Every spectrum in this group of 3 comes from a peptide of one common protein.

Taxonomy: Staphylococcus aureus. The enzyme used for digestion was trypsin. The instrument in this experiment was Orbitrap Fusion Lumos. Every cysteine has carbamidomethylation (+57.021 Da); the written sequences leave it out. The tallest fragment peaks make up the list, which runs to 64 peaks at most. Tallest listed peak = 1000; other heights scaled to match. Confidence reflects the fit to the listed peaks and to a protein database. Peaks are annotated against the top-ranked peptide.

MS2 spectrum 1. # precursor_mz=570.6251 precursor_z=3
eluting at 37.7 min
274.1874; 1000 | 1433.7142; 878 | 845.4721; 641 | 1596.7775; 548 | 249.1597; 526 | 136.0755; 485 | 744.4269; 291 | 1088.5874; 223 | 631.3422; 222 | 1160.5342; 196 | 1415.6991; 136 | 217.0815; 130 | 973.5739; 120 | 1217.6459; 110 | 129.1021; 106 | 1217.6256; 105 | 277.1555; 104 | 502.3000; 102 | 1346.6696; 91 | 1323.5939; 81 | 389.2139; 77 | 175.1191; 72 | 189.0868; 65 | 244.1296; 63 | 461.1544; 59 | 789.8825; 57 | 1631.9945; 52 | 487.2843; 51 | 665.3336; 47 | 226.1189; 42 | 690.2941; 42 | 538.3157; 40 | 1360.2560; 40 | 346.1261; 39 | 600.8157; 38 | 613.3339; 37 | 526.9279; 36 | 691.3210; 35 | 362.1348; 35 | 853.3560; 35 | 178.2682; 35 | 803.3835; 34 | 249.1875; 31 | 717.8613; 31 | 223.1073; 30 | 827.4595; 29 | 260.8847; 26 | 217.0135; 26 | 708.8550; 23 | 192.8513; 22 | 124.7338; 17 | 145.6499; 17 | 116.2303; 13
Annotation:
- y2, 274.1874
- y12, 1433.7142
- y7, 845.4721
- y13, 1596.7775
- a2, 249.1597
- Y immonium, 136.0755
- y6, 744.4269
- y9, 1088.5874
- y5, 631.3422
- y12-H2O, 1415.6991
- internal-SE, 217.0815
- y8, 973.5739
- y10, 1217.6459
- b2, 277.1555
- y4, 502.3000
- y11, 1346.6696
- y3, 389.2139
- y1, 175.1191
- internal-SE-CO, 189.0868
- internal-DK, 244.1296
- internal-SEED, 461.1544
- y13-H2O(2+), 789.8825
- y8(2+), 487.2843
- y11-NH3(2+), 665.3336
- internal-SEE, 346.1261
- y10-NH3(2+), 600.8157
- y5-H2O, 613.3339
- y7-H2O, 827.4595
- y12-NH3(2+), 708.8550
Sequences that fit:
- IYSEEDKTLEIDVR (confidence 0.99)

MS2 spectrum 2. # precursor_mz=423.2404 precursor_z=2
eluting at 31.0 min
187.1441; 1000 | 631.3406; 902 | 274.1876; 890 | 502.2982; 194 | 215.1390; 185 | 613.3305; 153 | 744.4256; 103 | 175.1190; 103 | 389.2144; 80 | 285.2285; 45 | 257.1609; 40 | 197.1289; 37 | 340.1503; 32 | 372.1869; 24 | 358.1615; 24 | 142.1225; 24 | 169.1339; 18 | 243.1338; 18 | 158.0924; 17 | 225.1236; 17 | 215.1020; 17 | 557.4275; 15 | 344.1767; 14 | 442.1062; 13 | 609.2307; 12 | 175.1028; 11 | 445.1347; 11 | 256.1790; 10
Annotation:
- a2, 187.1441
- y5, 631.3406
- y2, 274.1876
- y4, 502.2982
- b2, 215.1390
- y5-H2O, 613.3305
- y6, 744.4256
- y1, 175.1190
- y3, 389.2144
- y2-NH3, 257.1609
- b2-H2O, 197.1289
- internal-EID-H2O, 340.1503
- y3-NH3, 372.1869
- internal-EID, 358.1615
- internal-LE, 243.1338
- y1-NH3, 158.0924
- internal-LE-H2O, 225.1236
- internal-DV, 215.1020
- y2-H2O, 256.1790
Sequences that fit:
- TLEIDVR (confidence 0.99)

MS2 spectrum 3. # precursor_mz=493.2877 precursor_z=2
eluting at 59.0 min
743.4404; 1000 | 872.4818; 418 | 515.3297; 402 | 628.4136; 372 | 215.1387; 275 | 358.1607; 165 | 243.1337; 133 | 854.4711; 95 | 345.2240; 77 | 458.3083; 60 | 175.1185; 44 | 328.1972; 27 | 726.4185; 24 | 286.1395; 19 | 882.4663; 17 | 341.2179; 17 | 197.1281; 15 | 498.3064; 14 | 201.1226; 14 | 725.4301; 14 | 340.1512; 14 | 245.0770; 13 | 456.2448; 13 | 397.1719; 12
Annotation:
- y7, 743.4404
- y8, 872.4818
- y5, 515.3297
- y6, 628.4136
- a2, 215.1387
- b3, 358.1607
- b2, 243.1337
- y8-H2O, 854.4711
- y3, 345.2240
- y4, 458.3083
- y1, 175.1185
- y3-NH3, 328.1972
- y7-NH3, 726.4185
- internal-DLG, 286.1395
- internal-LGLG, 341.2179
- y5-NH3, 498.3064
- y7-H2O, 725.4301
- b3-H2O, 340.1512
- internal-ED, 245.0770
Sequences that fit:
- LEDLGLGLR (confidence 0.99)

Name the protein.
DNA-directed RNA polymerase subunit alpha (rpoA, P66705).

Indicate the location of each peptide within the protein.
IYSEEDKTLEIDVR (89-102), TLEIDVR (96-102), LEDLGLGLR (303-311).

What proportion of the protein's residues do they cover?
Residue count: 23 covered of 314 total (7%).